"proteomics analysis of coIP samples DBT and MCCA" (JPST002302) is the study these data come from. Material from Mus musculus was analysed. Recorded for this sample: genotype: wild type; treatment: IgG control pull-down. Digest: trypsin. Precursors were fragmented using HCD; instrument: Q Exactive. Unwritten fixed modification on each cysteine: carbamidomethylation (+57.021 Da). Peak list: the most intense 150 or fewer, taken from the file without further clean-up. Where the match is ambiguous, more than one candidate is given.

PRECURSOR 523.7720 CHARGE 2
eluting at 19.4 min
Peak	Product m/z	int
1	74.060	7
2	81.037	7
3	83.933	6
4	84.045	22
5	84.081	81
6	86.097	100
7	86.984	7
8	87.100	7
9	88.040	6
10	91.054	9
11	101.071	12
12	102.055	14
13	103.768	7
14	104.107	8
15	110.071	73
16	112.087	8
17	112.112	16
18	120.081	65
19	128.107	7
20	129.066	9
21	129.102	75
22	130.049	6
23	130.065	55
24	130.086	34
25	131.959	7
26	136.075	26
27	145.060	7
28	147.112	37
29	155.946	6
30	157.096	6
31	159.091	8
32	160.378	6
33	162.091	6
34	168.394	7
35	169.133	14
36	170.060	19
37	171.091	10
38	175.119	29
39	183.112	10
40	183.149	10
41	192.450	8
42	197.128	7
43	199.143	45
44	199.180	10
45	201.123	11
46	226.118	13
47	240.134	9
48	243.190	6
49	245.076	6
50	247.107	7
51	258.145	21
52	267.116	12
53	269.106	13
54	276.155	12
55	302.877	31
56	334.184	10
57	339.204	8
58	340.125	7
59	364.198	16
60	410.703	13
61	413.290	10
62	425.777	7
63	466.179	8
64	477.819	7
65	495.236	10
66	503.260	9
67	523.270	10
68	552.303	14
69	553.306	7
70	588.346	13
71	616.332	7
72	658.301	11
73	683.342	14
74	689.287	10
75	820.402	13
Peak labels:
m/z 86.097: immonium L/I
m/z 84.081: immonium K-NH3
m/z 129.102: y1-H2O
m/z 110.071: immonium H
m/z 199.143: a2
m/z 147.112: y1
m/z 130.086: y1-NH3
m/z 136.075: immonium Y
m/z 84.045: immonium E-H2O
m/z 258.145: y2-H2O
m/z 364.198: b3
m/z 683.342: y5
m/z 102.055: immonium E
m/z 552.303: y4
m/z 410.703: y6++
m/z 820.402: y6
m/z 276.155: y2
m/z 658.301: b5
m/z 495.236: b4
m/z 553.306: y4 isotope
m/z 87.100: immonium L/I isotope
Rank 1: (+26.02)-SLHMYLEK (high)
Calculated monoisotopic mass: 1045.5267 Da | Intensity explained: 51% | Organism: Mus musculus | Observed mass: 1045.529 Da